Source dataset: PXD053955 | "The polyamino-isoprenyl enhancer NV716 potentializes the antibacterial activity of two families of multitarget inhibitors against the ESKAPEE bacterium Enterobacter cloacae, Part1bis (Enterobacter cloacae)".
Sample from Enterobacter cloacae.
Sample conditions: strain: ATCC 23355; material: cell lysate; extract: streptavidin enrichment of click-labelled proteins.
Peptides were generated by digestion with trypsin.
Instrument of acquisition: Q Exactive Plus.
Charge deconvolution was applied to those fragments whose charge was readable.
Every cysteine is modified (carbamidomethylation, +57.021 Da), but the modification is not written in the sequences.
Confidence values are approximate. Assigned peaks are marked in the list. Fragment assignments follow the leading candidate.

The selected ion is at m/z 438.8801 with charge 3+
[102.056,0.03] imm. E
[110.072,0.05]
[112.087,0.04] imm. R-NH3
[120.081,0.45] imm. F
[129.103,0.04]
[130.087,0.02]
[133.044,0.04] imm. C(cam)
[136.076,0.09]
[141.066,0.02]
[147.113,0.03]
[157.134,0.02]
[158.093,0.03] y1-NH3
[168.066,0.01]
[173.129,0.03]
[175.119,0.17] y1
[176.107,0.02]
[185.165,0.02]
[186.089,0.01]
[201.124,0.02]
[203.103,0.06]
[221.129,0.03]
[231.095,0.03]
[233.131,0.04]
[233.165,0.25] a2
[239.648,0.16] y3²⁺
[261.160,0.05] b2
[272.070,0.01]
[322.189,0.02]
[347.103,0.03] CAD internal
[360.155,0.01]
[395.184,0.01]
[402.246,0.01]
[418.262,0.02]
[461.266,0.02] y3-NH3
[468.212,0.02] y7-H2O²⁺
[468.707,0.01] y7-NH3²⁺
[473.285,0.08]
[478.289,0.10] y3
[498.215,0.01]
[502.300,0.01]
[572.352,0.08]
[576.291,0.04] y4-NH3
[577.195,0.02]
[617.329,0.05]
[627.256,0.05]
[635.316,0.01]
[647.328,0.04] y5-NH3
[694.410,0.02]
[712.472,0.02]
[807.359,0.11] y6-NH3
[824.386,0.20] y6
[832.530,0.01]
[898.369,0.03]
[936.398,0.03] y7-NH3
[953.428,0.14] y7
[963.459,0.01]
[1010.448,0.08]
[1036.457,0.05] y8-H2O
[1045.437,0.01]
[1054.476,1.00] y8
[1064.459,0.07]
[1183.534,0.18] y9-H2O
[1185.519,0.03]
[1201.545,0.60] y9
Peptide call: LFTECADFRR
Confidence: very strong
PTMs: only the fixed ones
Elemental formula: C57H87N17O17S
Bond coverage: 6 of 9
Residues the ladder does not order: C5-D7, F8-R9